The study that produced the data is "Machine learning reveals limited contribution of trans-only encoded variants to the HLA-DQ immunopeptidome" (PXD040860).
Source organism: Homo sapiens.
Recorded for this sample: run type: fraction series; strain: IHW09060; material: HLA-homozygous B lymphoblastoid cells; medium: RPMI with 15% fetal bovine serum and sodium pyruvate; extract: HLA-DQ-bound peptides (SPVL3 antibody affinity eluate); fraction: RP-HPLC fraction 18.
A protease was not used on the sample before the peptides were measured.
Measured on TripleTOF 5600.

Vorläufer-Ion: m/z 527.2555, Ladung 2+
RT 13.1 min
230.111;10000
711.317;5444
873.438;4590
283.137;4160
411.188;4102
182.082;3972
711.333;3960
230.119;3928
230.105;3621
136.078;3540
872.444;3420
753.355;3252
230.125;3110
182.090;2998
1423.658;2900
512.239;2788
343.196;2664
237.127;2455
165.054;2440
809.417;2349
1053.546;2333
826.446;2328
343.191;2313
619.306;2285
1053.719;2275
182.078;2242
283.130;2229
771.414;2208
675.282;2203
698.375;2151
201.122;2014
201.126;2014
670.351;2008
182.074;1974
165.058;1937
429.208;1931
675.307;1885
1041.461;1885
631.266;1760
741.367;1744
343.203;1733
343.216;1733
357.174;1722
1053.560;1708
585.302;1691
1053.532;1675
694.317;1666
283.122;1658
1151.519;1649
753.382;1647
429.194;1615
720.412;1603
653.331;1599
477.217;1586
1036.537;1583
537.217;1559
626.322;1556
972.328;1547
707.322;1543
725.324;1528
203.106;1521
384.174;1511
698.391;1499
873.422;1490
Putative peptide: TQIPTETTY - 0.99
Elemental formula: C46H72N10O18
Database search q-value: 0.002
Organism: Homo sapiens
Measured neutral mass: 1052.496 Da
Residues whose order the peaks leave open: T1-Q2, P4-E6
Annotated peaks:
b2	230.111
y6	711.317
y1	182.082
imm(Y)	136.078
b8	872.444
b3	343.196
y2	283.130
b7	771.414
b6	670.351
b7-H2O	753.382
internal PTET	429.194
b6-NH3	653.331
y3	384.174